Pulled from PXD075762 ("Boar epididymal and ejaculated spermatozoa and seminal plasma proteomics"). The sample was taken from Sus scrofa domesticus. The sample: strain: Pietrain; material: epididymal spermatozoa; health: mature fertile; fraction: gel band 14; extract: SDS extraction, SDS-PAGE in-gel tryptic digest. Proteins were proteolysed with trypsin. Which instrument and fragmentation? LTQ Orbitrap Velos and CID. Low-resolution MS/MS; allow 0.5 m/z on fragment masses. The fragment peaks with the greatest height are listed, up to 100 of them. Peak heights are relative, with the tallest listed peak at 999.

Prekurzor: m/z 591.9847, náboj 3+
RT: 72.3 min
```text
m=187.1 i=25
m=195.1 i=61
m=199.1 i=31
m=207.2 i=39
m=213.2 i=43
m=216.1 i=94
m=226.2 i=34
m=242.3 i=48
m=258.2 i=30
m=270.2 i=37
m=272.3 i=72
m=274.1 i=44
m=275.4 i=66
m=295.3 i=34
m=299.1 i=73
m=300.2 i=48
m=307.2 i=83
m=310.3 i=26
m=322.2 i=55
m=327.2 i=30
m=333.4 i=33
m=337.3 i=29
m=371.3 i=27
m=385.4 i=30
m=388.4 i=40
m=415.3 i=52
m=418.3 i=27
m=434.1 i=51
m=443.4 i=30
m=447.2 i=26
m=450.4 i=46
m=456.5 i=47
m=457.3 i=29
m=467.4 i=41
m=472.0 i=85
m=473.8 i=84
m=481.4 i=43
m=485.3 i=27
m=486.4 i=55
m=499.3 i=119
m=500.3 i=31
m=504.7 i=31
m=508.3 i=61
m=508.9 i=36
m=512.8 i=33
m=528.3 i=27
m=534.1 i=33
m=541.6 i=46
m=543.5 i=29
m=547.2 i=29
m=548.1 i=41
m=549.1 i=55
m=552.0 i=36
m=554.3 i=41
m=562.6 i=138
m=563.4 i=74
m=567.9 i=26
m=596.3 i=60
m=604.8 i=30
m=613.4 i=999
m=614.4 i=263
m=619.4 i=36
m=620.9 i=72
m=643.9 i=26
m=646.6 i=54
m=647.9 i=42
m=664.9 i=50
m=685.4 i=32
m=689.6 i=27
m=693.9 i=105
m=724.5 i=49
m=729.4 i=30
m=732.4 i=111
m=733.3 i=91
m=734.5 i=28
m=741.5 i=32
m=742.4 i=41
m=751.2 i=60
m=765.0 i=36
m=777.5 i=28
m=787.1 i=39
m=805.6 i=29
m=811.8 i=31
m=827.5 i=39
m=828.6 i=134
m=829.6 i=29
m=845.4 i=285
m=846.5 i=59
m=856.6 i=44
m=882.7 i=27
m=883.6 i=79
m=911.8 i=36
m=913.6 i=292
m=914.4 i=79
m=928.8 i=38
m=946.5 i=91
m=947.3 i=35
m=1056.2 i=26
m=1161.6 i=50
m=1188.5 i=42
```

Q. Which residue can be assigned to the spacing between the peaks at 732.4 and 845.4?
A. gap=113.0; residue=leucine or isoleucine (L/I); residue mass=113.1

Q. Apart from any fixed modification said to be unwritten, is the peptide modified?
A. No.

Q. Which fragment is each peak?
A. 388.4 = y3 +IQK; 613.4 = y5 +PQ; 307.2 = y5^2+; 828.6 = y7 +SQ; 213.2 = b2 +DP; 447.2 = b4 +SF; 619.4 = b6 +TA; 732.4 = b7 +L; 845.4 = b8 +L; 946.5 = b9 +T; 473.8 = b9^2+; 1161.6 = b11 +SQ; 693.9 = b13^2+ +PQ; 499.3 = y4-NH3; 500.3 = y4-NH3 iso1; 614.4 = y5 iso1; 829.6 = y7 iso1; 846.5 = b8 iso1

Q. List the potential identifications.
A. DPSFTALLTSQPQIQK (confidence 99%)

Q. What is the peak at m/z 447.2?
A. mz=447.2; ion=b4; description=the first 4 residues (DPSF), charge 1+

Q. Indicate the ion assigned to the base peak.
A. m/z 613.4 is identified as y5, representing the last 5 residues (PQIQK), charge 1+.

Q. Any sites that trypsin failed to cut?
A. No, none.